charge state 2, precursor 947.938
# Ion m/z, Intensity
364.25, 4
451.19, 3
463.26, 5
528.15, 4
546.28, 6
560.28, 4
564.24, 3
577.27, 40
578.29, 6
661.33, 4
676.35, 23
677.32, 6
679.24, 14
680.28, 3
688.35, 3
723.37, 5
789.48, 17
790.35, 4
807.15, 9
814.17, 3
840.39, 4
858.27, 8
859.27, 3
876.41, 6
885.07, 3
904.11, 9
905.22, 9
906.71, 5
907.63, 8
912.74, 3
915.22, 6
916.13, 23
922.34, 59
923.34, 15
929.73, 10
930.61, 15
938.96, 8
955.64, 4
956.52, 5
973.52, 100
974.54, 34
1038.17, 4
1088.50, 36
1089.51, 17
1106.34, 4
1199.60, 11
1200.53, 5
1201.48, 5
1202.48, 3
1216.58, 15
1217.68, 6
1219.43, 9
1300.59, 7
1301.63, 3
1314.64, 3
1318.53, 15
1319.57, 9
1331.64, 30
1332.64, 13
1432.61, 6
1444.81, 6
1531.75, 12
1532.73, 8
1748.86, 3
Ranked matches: {"M[Oxidation]SESLDQDPSLVNSQTK": 0.99}
Backbone bonds with an ion: 12 of 16
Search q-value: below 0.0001
Measured neutral mass: 1893.861 Da
Order not shown by the fragments: M1-E3, S14-T16
Peak labels: 463.26 is y4+, 577.27 is y5+, 676.35 is y6+, 789.48 is y7+, 876.41 is y8+, 973.52 is y9+, 1088.50 is y10+, 1216.58 is y11+, 1331.64 is y12+, 1444.81 is y13+, 1531.75 is y14+, 451.19 is b4+, 564.24 is b5+, 679.24 is b6+, 807.15 is b7+, 922.34 is b8+, 1106.34 is b10+, 1219.43 is b11+, 1318.53 is b12+, 1432.61 is b13+, 1748.86 is b16+, 560.28 is y5-NH3+, 955.64 is y9-H2O+, 956.52 is y9-NH3+, 1199.60 is y11-NH3+, 1314.64 is y12-NH3+, 546.28 is b5-H2O+, 661.33 is b6-H2O+, 1300.59 is b12-H2O+, 938.96 is prec-H2O++, 578.29 is y5+ isotope, 677.32 is y6+ isotope, 680.28 is b6+ isotope, 923.34 is b8+ isotope, 974.54 is y9+ isotope, 1089.51 is y10+ isotope, 1200.53 is y11-NH3+ isotope, 1217.68 is y11+ isotope, 1319.57 is b12+ isotope, 1332.64 is y12+ isotope, 1532.73 is y14+ isotope

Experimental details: Species sampled: Magallana gigas. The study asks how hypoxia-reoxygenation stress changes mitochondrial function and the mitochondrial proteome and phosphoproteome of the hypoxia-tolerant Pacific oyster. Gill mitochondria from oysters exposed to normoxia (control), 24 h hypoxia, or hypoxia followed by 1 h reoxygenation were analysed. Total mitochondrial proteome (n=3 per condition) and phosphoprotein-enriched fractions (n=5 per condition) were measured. Sample details: material: gill mitochondria; extract: phosphoprotein-enriched mitochondrial proteins. Digested with trypsin. MS2 resolution: low (0.5 m/z tolerance).